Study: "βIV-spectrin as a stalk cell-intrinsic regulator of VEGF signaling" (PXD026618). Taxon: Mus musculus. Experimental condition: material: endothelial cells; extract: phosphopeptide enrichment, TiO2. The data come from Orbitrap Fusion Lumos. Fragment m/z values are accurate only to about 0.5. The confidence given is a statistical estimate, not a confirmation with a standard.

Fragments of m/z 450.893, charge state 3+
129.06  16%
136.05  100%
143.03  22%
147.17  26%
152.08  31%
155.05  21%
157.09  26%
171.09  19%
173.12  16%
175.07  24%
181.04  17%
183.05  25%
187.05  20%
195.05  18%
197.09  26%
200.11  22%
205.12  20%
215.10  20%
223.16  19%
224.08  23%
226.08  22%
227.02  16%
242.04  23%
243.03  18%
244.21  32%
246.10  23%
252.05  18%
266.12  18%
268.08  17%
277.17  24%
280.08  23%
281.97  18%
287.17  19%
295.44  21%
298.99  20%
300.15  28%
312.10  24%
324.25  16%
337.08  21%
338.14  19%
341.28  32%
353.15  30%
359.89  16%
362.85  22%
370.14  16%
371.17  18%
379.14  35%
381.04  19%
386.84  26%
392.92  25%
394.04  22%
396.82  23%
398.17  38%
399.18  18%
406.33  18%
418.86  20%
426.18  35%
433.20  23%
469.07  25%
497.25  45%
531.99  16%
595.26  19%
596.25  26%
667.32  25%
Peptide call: ESAQAVAVALS(ph)PK (99%)
Modifications: phosphorylation on S11 | Chemical formula: C55H96N15O22P | Intensity explained: 15% | From protein: Protein SON (Son, Q9QX47) | Position in protein: 1713-1725 | Species: Mus musculus | Neutral mass: 1349.657 Da | Residues the ladder does not order: E1-V8, A9-S11
Marked peaks:
- y1, 147.17
- y2, 244.21
- b8^2, 379.14
- b4-H2O, 398.17
- y4-H3PO4, 426.18
- y5-H3PO4, 497.25
- y5, 595.26